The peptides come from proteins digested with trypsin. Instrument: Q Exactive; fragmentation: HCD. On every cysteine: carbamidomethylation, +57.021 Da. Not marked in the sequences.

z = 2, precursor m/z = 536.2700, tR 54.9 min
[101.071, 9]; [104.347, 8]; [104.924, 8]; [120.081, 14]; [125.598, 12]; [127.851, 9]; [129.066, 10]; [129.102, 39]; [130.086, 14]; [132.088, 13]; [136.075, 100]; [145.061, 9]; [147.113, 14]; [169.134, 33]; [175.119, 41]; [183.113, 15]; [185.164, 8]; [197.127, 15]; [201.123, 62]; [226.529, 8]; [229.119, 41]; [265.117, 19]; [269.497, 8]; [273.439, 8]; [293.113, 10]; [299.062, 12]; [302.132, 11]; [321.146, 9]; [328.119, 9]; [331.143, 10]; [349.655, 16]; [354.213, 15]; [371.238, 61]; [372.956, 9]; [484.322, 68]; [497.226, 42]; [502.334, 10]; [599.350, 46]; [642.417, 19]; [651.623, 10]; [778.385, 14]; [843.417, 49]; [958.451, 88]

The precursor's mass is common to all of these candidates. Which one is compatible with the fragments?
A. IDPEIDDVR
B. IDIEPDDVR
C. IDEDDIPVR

C

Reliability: very strong
Peak identities:
- 169.134: internal PV-CO
- 175.119: y1
- 197.127: internal PV
- 201.123: a2
- 229.119: b2
- 354.213: y3-NH3
- 371.238: y3
- 484.322: y4
- 599.350: y5
- 843.417: y7
- 958.451: y8